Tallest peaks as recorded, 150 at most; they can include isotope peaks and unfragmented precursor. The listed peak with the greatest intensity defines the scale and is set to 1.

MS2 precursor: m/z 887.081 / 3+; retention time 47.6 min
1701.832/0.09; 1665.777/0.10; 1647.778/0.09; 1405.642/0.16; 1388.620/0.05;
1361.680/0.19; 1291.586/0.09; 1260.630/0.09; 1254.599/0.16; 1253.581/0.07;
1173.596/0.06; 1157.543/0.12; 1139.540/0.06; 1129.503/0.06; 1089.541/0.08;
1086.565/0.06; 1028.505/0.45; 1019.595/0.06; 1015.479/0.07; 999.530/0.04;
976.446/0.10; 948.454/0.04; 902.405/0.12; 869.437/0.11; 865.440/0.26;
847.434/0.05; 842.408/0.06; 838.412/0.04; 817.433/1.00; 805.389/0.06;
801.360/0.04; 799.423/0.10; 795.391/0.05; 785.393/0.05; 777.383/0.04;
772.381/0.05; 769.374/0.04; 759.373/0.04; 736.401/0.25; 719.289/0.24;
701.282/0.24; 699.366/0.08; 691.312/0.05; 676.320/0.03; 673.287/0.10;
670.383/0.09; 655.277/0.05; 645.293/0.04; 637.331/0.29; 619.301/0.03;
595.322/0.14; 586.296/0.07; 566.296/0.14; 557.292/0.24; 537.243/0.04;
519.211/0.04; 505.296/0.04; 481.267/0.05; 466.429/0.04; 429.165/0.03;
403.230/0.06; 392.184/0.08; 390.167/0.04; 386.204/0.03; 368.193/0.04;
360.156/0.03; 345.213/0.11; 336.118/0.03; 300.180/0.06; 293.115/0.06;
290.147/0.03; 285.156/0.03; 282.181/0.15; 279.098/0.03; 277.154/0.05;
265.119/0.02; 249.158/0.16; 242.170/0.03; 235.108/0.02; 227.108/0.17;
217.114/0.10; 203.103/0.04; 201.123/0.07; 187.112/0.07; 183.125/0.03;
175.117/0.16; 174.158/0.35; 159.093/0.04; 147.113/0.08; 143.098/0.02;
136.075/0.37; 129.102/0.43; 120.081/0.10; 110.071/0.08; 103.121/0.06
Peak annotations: 175.117 = y1; 290.147 = y2; 403.230 = y3; 566.296 = y4; 637.331 = y5; 736.401 = y6; 865.440 = y7; 1028.505 = y8; 1157.543 = y9; 1254.599 = y10; 842.408 = y14^2; 277.154 = b2; 392.184 = b3; 676.320 = b6; 976.446 = b8; 1089.541 = b9; 1291.586 = b11; 1405.642 = b12; 386.204 = y3-NH3; 847.434 = y7-H2O; 1139.540 = y9-H2O; 619.301 = y10-NH3^2; 1665.777 = y14-H2O; 795.391 = b7-H2O; 1388.620 = b12-NH3; 249.158 = a2; 948.454 = a8; 285.156 = VNA internal; 390.167 = PEY internal; 519.211 = PEYE internal; 110.071 = immonium H; 136.075 = immonium Y
Best match: LYDVNAHYLSDNPEYEVAYLDR, confident, 99%
Formula: C120H171N29O40; Theoretical neutral mass: 2658.2238 Da; Precursor neutral mass: 2658.221 Da; Order not shown by the fragments: L1-Y2, V4-A6, H7-Y8, S10-D11

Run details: For digestion, trypsin was used.